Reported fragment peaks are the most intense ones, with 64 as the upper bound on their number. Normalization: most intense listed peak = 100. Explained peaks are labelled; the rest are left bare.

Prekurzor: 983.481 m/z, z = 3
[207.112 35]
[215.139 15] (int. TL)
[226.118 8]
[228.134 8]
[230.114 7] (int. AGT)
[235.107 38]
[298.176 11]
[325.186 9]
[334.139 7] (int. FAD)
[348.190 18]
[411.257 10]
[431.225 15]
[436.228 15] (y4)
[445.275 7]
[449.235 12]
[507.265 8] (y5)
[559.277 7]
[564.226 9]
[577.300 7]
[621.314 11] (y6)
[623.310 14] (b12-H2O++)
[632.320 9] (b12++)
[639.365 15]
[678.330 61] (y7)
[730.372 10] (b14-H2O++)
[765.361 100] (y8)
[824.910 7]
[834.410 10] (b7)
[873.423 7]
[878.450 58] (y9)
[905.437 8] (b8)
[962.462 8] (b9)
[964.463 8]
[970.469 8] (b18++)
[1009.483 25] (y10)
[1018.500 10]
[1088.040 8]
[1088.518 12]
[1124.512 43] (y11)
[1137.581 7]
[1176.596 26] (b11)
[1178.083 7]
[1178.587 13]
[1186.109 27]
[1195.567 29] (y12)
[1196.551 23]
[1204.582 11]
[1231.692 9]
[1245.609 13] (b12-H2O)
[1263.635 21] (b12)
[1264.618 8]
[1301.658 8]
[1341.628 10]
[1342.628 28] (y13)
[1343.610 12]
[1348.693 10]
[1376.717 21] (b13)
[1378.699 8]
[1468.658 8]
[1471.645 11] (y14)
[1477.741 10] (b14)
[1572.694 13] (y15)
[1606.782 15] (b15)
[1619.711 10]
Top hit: SALDQYRAGTLSITEFADMLSGNAGGFR - 99%
Theoretical neutral mass: 2947.4134 Da | Bonds covered: 17 of 27 | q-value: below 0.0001 | Protein: Plectin (Plec, Q9QXS1) | Position in protein: 4361-4388 | Order taken from the database: S1-R7, T10-L11, G25-R28

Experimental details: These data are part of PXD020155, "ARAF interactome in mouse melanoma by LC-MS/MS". Origin (species): Mus musculus. Conditions of this sample: strain: NRAS-mutated mouse melanoma cells; material: cultured melanoma cells; medium: HAM F-12 with 10% fetal bovine serum; extract: anti-ARAF immunoprecipitation, on-bead tryptic digest. Proteins were cut into peptides with trypsin. Fragmentation by HCD; spectra measured on Q Exactive HF-X.